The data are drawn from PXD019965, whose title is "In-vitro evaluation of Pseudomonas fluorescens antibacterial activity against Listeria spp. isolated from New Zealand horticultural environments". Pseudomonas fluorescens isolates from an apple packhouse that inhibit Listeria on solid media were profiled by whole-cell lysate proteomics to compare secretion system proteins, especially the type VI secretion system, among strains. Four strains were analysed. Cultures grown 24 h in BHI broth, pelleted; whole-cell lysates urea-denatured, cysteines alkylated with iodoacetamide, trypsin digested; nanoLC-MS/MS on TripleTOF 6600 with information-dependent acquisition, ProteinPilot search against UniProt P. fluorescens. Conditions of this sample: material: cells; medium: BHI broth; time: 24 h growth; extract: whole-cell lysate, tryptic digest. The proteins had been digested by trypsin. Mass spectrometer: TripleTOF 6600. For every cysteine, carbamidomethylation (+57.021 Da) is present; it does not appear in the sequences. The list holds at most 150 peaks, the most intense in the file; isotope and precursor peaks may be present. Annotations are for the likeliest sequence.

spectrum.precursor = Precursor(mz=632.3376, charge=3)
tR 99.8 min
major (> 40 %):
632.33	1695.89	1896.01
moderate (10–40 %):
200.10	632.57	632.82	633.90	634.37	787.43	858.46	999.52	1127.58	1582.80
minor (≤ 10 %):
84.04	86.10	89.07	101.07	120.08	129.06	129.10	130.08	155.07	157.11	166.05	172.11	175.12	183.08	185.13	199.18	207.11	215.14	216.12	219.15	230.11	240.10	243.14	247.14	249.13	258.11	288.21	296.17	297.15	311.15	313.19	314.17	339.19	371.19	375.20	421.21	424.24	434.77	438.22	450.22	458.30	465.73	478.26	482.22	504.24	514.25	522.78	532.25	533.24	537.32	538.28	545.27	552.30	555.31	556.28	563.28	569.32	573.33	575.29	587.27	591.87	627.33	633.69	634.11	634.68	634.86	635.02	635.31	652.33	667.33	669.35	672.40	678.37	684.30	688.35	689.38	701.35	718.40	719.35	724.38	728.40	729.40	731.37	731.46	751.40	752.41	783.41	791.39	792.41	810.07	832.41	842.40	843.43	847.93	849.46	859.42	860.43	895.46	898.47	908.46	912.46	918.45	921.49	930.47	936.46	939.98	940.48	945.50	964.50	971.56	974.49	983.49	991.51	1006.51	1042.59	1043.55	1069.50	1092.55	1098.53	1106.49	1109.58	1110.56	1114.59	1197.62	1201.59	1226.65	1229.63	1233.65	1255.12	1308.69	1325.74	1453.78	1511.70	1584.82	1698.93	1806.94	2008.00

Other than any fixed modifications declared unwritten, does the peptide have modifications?
None.

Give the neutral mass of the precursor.
1893.991 Da, which is the difference m/z − 1.00728 multiplied by 3.

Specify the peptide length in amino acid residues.
Residue count: 16.

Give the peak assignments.
537.32: y4, 652.33: y5 +D, 751.40: y6 +V, 898.47: y7 +F, 999.52: y8 +T, 1127.58: y9 +Q, 1226.65: y10 +V, 1325.74: y11 +V, 1453.78: y12 +Q, 1582.80: y13 +E, 1695.89: y14 +I, 200.10: b2 +AQ, 313.19: b3 +I, 669.35: b6 +EQV, 635.31: y5-NH3, 1109.58: y9-H2O, 1110.56: y9-NH3, 1308.69: y11-NH3, 718.40: y12-H2O^2, 783.41: y13-NH3^2, 1806.94: y15-NH3, 183.08: b2-NH3, 172.11: a2, 632.33: parent^3, 371.19: QIE internal, 84.04: immonium E-H2O, 86.10: immonium L/I, 101.07: immonium Q, 120.08: immonium F

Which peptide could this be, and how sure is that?
AQIEQVVQTFVDFSRK (99%)

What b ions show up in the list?
b2, b3 and b6.

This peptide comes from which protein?
Low specificity L-threonine aldolase (ltaE_1, A0A5E7QT37), residues 319 to 334.

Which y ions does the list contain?
y4, y5, y6, y7, y8, y9, y10, y11, y12, y13 and y14.